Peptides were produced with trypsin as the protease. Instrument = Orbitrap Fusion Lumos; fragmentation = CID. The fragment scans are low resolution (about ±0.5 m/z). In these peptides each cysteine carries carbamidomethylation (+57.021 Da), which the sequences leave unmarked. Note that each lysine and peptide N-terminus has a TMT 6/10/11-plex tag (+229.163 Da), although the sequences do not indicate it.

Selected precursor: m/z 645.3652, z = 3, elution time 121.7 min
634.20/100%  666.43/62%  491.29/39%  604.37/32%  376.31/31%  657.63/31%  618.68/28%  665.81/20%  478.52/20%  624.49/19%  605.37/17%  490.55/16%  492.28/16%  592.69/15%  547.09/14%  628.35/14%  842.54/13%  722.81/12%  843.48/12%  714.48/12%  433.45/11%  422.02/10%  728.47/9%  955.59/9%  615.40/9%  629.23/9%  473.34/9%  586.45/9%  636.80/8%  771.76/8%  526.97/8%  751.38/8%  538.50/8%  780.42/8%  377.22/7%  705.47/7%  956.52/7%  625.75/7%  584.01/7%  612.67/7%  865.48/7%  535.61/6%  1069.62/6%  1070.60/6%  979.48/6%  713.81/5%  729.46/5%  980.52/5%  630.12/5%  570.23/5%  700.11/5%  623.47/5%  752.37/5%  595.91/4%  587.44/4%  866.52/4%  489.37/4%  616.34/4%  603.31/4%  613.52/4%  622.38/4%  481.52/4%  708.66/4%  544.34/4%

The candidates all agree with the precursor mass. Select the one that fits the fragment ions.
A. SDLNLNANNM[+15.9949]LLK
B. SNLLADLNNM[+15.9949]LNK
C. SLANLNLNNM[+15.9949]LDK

Answer: C

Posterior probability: 99%
Peaks accounted for: 376.31 y1+, 377.22 y1+ 13C, 422.02 b6++, 433.45 y5++, 473.34 a3+ or y2-H2O+, 478.52 b7++, 490.55 y6++, 491.29 y2+, 492.28 y2+ 13C, 547.09 y7++, 586.45 y3-H2O+, 587.44 y3-H2O+ 13C, 592.69 b9++, 604.37 y3+, 605.37 y3+ 13C, 615.40 b4+, 616.34 b4+ 13C, 665.81 b10++, 728.47 b5+, 729.46 b5+ 13C, 751.38 y4+, 752.37 y4+ 13C, 842.54 b6+, 865.48 y5+, 866.52 y5+ 13C, 955.59 b7+, 956.52 b7+ 13C, 979.48 y6+, 1069.62 b8+